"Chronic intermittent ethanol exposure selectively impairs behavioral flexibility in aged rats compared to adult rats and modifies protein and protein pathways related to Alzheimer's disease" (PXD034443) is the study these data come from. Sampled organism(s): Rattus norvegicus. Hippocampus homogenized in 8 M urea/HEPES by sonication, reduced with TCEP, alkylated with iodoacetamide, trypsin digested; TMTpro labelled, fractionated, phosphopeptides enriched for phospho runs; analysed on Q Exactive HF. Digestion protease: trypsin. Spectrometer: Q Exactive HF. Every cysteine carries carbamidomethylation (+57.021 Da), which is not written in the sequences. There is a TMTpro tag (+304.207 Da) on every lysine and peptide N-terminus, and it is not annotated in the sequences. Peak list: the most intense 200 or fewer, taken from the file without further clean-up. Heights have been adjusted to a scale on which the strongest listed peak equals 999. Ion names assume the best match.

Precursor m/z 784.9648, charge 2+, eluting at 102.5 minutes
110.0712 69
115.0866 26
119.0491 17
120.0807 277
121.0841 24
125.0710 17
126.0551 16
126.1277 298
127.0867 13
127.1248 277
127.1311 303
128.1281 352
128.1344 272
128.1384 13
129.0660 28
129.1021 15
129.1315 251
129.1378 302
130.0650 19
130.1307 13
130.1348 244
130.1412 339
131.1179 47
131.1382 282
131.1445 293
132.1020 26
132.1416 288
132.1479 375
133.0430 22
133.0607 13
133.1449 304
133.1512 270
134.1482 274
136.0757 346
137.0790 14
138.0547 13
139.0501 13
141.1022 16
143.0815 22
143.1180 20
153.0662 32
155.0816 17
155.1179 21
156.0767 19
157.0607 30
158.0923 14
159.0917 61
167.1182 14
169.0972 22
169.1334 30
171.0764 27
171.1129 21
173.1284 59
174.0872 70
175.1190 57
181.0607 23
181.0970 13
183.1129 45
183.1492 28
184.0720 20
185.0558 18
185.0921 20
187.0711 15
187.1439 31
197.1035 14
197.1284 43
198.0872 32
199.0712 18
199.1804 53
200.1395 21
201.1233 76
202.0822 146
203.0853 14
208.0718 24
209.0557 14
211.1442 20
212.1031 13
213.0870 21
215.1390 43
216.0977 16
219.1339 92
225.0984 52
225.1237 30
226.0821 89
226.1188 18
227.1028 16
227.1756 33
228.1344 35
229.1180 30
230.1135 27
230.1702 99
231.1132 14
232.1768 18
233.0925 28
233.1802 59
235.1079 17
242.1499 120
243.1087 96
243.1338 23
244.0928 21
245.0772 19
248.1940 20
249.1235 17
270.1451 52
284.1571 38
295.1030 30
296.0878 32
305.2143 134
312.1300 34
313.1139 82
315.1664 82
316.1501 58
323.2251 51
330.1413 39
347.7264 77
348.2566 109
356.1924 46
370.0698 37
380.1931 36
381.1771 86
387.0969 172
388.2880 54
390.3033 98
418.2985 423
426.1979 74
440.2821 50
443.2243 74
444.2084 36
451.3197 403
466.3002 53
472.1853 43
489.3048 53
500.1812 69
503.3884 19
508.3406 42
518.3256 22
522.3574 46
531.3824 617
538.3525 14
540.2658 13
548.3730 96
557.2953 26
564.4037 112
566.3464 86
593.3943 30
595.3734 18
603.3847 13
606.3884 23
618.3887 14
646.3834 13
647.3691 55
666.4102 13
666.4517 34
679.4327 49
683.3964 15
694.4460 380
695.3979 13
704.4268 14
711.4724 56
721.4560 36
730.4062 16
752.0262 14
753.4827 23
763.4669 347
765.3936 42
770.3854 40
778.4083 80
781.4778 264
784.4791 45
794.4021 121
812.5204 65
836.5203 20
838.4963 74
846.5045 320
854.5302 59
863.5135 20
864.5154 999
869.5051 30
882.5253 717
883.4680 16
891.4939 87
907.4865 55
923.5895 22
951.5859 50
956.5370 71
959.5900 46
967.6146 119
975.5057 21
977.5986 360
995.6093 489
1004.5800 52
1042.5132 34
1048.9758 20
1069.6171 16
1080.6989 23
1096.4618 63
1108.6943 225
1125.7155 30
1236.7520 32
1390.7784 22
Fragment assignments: 219.1339 -> y2, 418.2985 -> b1, 531.3824 -> b2, 694.4460 -> b3, 781.4778 -> b4, 882.5253 -> b5, 995.6093 -> b6, 1108.6943 -> b7, 1236.7520 -> b8, 201.1233 -> y2-H2O, 315.1664 -> y3-H2O, 316.1501 -> y3-NH3, 443.2243 -> y4-H2O, 444.2084 -> y4-NH3, 557.2953 -> y5-NH3, 763.4669 -> b4-H2O, 864.5154 -> b5-H2O, 977.5986 -> b6-H2O, 390.3033 -> a1, 503.3884 -> a2, 666.4517 -> a3, 753.4827 -> a4, 854.5302 -> a5, 967.6146 -> a6, 1080.6989 -> a7, 174.0872 -> int(NS-CO), 184.0720 -> int(NS-H2O), 187.1439 -> int(TL-CO), 197.1284 -> int(TL-H2O), 199.1804 -> int(LL-CO), 202.0822 -> int(NS), 215.1390 -> int(TL), 227.1756 -> int(LL), 242.1499 -> int(LQ), 243.1087 -> int(QN), 312.1300 -> int(QNS-H2O), 330.1413 -> int(QNS), 356.1924 -> int(LQN), 136.0757 -> immonium Y, 305.2143 -> cleaved tag, 126.1277 -> reporter ion, 127.1248 -> reporter ion, 127.1311 -> reporter ion, 128.1281 -> reporter ion, 128.1344 -> reporter ion, 128.1384 -> reporter ion, 129.1315 -> reporter ion, 129.1378 -> reporter ion, 130.1307 -> reporter ion, 130.1348 -> reporter ion, 130.1412 -> reporter ion, 131.1382 -> reporter ion, 131.1445 -> reporter ion, 132.1416 -> reporter ion, 132.1479 -> reporter ion, 133.1449 -> reporter ion, 133.1512 -> reporter ion, 134.1482 -> reporter ion, 137.0790 -> immonium Y iso1, 203.0853 -> int(NS) iso1
Candidate peptides:
- IIYSTLLQNSI (near certain)
Formula: C66[13C]7H122N14[15N]2O21 | Matched intensity: 66% | Backbone bonds with an ion: 9 of 10 | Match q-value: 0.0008 | Taxon: Rattus norvegicus | Order not fixed by the main ion series: S10-I11